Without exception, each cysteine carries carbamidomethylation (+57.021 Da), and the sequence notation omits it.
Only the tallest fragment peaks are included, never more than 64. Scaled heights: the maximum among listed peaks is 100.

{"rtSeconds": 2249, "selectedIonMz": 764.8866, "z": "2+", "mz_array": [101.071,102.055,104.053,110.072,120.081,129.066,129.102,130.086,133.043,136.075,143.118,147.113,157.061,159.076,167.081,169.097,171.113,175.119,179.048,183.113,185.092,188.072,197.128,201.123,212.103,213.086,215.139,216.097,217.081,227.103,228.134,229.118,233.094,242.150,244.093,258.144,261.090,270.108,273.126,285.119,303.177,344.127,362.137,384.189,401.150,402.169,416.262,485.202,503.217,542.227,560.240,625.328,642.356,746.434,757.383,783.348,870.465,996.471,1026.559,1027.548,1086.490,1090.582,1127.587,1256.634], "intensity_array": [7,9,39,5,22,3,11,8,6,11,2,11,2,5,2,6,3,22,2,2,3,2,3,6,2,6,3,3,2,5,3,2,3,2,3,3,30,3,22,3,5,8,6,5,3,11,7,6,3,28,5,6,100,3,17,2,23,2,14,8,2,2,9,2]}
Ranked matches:
1. (ac)-VMETGVIDPEIQR | confident
PTMs: acetylation on the N-terminus | Theoretical neutral mass: 1527.7603 Da | Mass error: -1.1 ppm | Precursor neutral mass: 1527.759 Da | Residues the ladder does not order: V1-M2, P9-E10
Peak labels:
- 175.119: y(1)
- 303.177: y(2)
- 416.262: y(3)
- 642.356: y(5)
- 757.383: y(6)
- 870.465: y(7)
- 1026.559: y(9)
- 1256.634: y(11)
- 273.126: b(2)
- 402.169: b(3)
- 503.217: b(4)
- 560.240: b(5)
- 625.328: y(5)-NH3
- 485.202: b(4)-H2O
- 542.227: b(5)-H2O
- 159.076: int TG
- 185.092: int DP-CO
- 201.123: int ID-CO
- 213.086: int DP
- 227.103: int PE
- 229.118: int ID
- 233.094: int ME-CO
- 242.150: int IQ
- 258.144: int TGV
- 261.090: int ME
- 344.127: int MET-H2O
- 362.137: int MET
- 101.071: immonium Q
- 102.055: immonium E
- 104.053: immonium M

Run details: Organism of origin: Homo sapiens. Brain homogenized in SDS buffer, ultracentrifuged; pellet solubilized in formic acid; reduced, alkylated, trypsin digested; ERLIC (amine column) fractionation into ~26 fractions; nano C18 LC on Q Exactive, data-dependent HCD top10. Conditions of this sample: run type: fraction series; material: post-mortem brain tissue; clinical group: dementia; fraction: ERLIC fraction 12. Digestion protease: trypsin. Fragmentation | HCD.